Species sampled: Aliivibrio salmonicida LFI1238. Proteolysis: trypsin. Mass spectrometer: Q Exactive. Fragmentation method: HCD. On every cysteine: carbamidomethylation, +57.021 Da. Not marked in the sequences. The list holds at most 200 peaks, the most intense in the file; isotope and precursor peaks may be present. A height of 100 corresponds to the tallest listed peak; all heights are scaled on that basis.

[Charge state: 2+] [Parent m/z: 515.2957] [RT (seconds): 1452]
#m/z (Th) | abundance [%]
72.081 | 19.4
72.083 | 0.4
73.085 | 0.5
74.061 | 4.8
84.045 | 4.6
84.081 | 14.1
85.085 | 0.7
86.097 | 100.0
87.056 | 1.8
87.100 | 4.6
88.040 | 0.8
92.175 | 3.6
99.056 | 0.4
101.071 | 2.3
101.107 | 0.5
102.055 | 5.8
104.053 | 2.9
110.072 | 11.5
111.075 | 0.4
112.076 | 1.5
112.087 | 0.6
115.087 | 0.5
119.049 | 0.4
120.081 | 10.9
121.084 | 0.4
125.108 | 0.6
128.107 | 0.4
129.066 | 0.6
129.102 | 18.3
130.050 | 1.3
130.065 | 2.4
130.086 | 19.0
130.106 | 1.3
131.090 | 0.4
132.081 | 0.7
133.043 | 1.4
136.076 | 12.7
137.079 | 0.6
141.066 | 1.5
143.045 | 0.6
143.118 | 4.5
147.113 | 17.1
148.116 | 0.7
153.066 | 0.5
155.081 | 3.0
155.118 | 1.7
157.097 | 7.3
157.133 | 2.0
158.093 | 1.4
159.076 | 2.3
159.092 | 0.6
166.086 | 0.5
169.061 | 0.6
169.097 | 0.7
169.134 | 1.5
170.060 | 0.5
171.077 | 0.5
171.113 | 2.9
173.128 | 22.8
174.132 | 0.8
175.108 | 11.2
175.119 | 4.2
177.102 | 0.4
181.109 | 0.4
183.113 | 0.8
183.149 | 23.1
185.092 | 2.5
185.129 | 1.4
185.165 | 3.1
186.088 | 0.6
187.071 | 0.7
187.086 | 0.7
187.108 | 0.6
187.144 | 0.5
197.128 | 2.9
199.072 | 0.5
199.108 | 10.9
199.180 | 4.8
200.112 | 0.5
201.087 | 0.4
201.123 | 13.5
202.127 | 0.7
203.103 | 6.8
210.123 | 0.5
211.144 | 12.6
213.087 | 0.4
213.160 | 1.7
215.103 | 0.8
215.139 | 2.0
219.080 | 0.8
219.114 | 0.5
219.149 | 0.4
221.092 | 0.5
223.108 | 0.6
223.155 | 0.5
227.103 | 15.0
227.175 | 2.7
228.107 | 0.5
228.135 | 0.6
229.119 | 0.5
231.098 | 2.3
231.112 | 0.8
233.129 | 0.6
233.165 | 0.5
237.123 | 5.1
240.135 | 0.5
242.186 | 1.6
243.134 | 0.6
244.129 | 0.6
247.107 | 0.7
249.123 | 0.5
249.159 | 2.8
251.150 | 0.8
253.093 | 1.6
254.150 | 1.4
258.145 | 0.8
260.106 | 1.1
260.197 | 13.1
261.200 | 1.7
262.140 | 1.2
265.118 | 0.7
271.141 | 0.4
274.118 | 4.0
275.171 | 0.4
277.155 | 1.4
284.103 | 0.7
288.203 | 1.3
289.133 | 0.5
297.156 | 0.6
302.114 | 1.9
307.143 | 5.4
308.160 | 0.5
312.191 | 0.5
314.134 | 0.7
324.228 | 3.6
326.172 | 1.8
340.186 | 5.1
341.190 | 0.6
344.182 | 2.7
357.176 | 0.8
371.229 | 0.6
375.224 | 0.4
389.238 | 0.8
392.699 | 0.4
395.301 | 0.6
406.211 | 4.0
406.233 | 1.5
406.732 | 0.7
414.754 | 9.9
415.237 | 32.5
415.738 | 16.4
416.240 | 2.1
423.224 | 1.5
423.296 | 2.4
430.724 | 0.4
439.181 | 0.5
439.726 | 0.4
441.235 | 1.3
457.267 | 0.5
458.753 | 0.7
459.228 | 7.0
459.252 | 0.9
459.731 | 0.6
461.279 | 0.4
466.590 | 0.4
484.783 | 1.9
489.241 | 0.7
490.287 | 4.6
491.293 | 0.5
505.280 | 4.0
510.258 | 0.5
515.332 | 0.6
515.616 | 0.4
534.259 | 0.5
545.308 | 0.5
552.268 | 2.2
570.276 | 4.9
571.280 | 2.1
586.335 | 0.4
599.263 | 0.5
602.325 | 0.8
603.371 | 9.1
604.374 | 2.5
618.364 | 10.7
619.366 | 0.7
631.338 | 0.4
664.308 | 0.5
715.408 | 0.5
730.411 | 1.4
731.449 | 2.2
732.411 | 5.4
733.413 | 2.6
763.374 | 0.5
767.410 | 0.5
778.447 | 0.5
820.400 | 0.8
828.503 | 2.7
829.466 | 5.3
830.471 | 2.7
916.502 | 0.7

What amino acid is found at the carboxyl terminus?
Lysine [K].

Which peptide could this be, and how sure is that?
ISPELTEIK
ID confidence: 0.99

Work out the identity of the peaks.
imm T 74.061 | imm E-H2O 84.045 | imm K-NH3 84.081 | imm K-NH3 isotope 85.085 | imm L/I 86.097 | imm L/I isotope 87.100 | imm K 101.107 | imm E 102.055 | y1-H2O 129.102 | y1-NH3 130.086 | y1-NH3 isotope 131.090 | y1 147.113 | y1 isotope 148.116 | internal SP-CO 157.097 | a2 173.128 | a2 isotope 174.132 | b2-H2O 183.113 | internal SP 185.092 | internal LT-CO 187.144 | internal LT-H2O 197.128 | internal PE-CO 199.108 | internal PE-CO isotope 200.112 | b2 201.123 | b2 isotope 202.127 | internal TE-H2O 213.087 | internal LT 215.139 | internal PE 227.103 | internal PE isotope 228.107 | internal TE 231.098 | y2-H2O 242.186 | internal EL 243.134 | y2 260.197 | y2 isotope 261.200 | internal SPE 314.134 | internal ELT-H2O 326.172 | internal PEL 340.186 | internal PEL isotope 341.190 | internal ELT 344.182 | y3-H2O 371.229 | y3 389.238 | y7-H2O++ 406.233 | y7-H2O++ isotope 406.732 | y7++ 415.237 | y7++ isotope 415.738 | y7++ 2nd isotope 416.240 | internal PELT 441.235 | internal LTEI 457.267 | y8++ 458.753 | y4 490.287 | y4 isotope 491.293 | internal PELTE 570.276 | internal PELTE isotope 571.280 | y5 603.371 | y5 isotope 604.374 | y6 732.411 | y6 isotope 733.413 | y7 829.466 | y7 isotope 830.471 | y8 916.502
Likely co-fragmented peptide: TTPIIVVCK/2 at m/z 515.80, with b2 203.103 | y2 307.143 | y3 406.211 | y4 505.280 | y5 618.364 | y6 731.449 | y7 828.503